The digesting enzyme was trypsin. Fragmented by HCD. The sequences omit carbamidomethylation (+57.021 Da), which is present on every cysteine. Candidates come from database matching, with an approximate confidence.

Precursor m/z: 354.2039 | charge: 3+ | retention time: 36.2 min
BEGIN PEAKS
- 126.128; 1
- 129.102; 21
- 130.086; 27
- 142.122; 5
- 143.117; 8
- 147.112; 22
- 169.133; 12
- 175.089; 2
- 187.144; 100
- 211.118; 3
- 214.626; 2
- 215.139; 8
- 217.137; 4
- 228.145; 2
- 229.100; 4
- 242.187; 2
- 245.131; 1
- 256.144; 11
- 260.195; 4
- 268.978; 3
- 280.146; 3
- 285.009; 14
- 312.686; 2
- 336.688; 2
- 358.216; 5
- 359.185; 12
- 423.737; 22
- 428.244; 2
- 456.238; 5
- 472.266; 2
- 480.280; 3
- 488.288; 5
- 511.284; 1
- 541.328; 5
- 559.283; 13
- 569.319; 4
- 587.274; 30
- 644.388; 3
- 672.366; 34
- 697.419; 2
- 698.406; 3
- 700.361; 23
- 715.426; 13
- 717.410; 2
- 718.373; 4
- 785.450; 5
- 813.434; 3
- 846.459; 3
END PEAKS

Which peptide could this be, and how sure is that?
TLMARPMIK
Confidence in the match: high

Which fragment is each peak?
129.102 (y1-H2O), 130.086 (y1-NH3), 147.112 (y1), 187.144 (a2), 215.139 (b2), 217.137 (internal LM-CO), 228.145 (internal AR), 229.100 (internal PM), 242.187 (y2-H2O), 245.131 (internal LM), 260.195 (y2), 358.216 (y6(2+)), 359.185 (internal MAR), 423.737 (y7(2+)), 456.238 (internal MARP), 472.266 (internal LMAR), 480.280 (y8(2+)), 488.288 (y4), 644.388 (y5), 698.406 (y6-NH3), 715.426 (y6), 846.459 (y7)

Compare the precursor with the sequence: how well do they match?
Compared with the calculated m/z (354.2050), the error amounts to -3.2 ppm.

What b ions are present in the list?
b2.